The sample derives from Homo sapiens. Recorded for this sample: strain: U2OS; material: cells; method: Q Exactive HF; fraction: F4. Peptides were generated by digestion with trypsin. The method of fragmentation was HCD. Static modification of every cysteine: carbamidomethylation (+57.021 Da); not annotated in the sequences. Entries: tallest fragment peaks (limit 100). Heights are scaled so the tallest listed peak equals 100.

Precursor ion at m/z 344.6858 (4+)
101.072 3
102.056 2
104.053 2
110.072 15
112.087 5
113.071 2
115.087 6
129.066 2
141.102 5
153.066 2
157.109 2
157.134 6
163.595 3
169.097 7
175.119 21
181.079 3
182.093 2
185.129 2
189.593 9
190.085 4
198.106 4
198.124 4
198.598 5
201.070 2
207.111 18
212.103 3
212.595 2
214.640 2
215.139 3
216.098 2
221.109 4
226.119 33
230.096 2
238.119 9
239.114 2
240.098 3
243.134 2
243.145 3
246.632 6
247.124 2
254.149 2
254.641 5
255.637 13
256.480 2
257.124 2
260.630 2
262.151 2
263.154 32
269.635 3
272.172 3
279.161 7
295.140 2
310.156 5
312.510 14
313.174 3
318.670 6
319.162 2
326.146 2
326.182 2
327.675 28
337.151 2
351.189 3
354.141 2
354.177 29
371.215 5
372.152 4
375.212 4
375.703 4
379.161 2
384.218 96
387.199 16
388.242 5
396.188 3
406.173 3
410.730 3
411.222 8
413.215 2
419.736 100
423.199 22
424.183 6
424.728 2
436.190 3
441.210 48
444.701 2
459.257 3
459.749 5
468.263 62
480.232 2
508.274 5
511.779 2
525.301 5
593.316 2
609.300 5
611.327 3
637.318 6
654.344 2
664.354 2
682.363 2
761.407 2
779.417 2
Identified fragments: 101.072 imm. Q, 102.056 imm. E, 110.072 imm. H, 112.087 imm. R-NH3, 141.102 int. PA-CO, 157.109 y1-H2O, 157.134 int. AI-CO, 169.097 int. PA, 175.119 y1, 185.129 int. AI, 198.124 a2, 215.139 int. IE-CO, 216.098 int. QS, 226.119 b2, 243.134 int. IE, 254.641 y4-NH3 2+, 256.480 y6 3+, 257.124 int. QQ, 263.154 y4 2+, 312.510 y8 3+, 318.670 y5-H2O 2+, 319.162 y5-NH3 2+, 326.182 a3, 327.675 y5 2+, 337.151 b3-NH3, 351.189 int. HGR, 354.177 b3, 371.215 y3-NH3, 375.212 y6-H2O 2+, 375.703 y6-NH3 2+, 384.218 y6 2+, 388.242 y3, 410.730 y7-H2O 2+, 411.222 y7-NH3 2+, 413.215 a4, 419.736 y7 2+, 423.199 b4-H2O, 424.183 b4-NH3, 441.210 b4, 459.257 y8-H2O 2+, 459.749 y8-NH3 2+, 468.263 y8 2+, 480.232 int. EHGR, 508.274 y4-NH3, 511.779 y9 2+, 525.301 y4, 609.300 b6, 637.318 y5-NH3, 654.344 y5
Likeliest peptide: PQQSPAIEHGRR
Estimated probability: 99%
Modifications: none
Calculated monoisotopic mass: 1374.7116 Da
Bond coverage: 9 of 11
Source protein: Myeloid leukemia factor 1 (MLF1, P58340)
Protein positions: 237-248
Taxon: Homo sapiens
Neutral mass: 1374.714 Da
Stretches of unproven order: P1-Q2, G10-R11